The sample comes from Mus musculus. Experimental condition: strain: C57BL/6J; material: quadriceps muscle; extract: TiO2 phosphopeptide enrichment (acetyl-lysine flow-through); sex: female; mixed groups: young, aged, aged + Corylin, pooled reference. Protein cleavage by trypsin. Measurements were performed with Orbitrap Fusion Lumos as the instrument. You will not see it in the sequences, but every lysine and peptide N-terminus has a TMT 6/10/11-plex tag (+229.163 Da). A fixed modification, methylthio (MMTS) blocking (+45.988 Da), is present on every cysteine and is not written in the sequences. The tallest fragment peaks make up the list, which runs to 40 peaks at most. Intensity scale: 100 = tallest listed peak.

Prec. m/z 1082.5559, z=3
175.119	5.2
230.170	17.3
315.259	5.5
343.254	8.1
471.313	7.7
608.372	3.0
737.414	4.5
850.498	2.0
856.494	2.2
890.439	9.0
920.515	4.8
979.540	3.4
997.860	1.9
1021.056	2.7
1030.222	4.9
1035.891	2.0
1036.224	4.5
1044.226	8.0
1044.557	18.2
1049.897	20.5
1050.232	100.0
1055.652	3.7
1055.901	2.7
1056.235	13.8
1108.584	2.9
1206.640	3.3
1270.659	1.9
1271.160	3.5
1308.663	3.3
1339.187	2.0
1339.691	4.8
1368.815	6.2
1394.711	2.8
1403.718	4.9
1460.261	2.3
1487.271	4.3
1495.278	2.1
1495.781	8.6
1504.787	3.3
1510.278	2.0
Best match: IQHELEEAEERADIAES[Phospho]QVNKLR
How sure: low
Lower-ranked matches: LQHELEEAEERADIAES[Phospho]QVNKLR (low)
Explained peaks (best match): y1 (175.119), b1 (343.254), b2 (471.313), b3 (608.372), b4 (737.414), b5 (850.498), b6 (979.540), b7 (1108.584), b9 (1308.663), b13^2 (890.439), y7-H3PO4 (1055.652), y10-H3PO4 (1368.815), y14-H3PO4^2 (920.515), y20-H3PO4^2 (1270.659), y21-H3PO4^2 (1339.187), a1 (315.259), p-H3PO4^3 (1049.897), tag ion (230.170), y20-H3PO4^2 M+1 (1271.160), y21-H3PO4^2 M+1 (1339.691)